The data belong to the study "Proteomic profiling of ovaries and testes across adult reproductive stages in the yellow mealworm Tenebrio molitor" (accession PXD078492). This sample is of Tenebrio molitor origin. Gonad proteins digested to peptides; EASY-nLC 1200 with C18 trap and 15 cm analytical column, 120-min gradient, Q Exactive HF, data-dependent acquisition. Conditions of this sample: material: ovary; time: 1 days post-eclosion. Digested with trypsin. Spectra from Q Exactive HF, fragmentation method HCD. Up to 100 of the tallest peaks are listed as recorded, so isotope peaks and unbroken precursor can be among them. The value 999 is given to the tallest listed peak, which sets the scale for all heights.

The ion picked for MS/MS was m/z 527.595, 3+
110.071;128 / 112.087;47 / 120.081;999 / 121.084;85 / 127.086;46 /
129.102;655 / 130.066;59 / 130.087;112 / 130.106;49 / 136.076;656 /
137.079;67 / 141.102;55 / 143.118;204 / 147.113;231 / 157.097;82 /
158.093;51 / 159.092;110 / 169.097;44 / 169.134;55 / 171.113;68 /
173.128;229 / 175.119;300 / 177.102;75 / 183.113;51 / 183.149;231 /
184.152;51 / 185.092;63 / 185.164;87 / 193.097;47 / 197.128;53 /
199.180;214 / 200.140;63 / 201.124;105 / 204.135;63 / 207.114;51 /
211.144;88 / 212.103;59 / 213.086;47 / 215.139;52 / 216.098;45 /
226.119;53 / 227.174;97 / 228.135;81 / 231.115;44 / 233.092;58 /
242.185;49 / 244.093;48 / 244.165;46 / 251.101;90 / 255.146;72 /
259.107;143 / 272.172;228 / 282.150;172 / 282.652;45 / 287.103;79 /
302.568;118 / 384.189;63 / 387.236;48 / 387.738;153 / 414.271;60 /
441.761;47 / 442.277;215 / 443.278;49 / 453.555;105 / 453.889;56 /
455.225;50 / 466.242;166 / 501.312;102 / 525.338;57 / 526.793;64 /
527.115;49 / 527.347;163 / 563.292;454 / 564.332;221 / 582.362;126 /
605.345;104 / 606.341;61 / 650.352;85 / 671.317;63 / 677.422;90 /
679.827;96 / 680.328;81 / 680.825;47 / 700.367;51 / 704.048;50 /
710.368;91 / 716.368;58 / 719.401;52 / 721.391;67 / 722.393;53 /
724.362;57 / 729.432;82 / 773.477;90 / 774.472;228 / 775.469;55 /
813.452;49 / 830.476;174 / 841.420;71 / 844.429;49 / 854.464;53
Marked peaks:
  112.09 immonium R-17
  120.08 immonium F
  121.08 immonium F iso1
  141.10 a2
  158.09 y1-17
  169.10 b2
  175.12 y1
  255.15 a3
  282.15 y5(2+)
  282.65 y5(2+) iso1
  384.19 b4
  455.23 b5
  466.24 y4
  563.29 y5
  710.37 y6
  724.36 b8-18
Call: APNTASVTEFPSFGR
Conf.: high
Other contenders: none in contention
Formula: C70H105N19O23; Calculated monoisotopic mass: 1579.7631 Da; Explained intensity: 24%; Bond coverage: 7 of 14; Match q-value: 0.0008; Source protein: K Homology domain-containing protein (GEV33_008791, A0A8J6L9U6); Residues: 1204-1218; Taxon: Tenebrio molitor; Precursor neutral mass: 1579.763 Da; Order not shown by the fragments: A1-P2, N3-T4, S6-E9, S12-G14